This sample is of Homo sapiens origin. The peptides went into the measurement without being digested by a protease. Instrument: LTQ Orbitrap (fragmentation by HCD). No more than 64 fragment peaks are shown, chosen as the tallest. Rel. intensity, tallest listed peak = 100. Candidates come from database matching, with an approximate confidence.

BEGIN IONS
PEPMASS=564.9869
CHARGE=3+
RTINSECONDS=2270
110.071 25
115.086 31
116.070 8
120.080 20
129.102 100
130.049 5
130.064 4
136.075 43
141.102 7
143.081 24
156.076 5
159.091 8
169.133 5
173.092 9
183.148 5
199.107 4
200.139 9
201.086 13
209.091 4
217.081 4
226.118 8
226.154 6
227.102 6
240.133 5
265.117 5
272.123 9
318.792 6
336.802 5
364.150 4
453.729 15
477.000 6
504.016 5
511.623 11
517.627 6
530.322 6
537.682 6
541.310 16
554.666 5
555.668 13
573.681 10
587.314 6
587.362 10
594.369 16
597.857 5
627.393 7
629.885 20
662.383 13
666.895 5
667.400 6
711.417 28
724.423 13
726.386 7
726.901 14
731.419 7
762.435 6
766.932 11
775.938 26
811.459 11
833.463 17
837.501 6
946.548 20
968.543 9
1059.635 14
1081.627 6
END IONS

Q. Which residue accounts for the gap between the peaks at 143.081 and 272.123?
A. Observed difference: 129.042. Matching residue: glutamate (E). Residue mass: 129.043.

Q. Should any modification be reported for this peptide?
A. No, nothing to report.

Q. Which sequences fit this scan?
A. AAEYAKLLAKRMKEA (confident)

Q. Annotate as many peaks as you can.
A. 115.086: a2+, 136.075: immonium Y, 143.081: b2+, 201.086: y2-H2O+, 272.123: b3+, 364.150: AEY internal, 517.627: y13+++, 541.310: y14+++, 594.369: y10++, 629.885: y11++, 711.417: y12++, 762.435: y6+, 766.932: y13-H2O++, 775.938: y13++, 811.459: y14++, 833.463: y7+, 946.548: y8+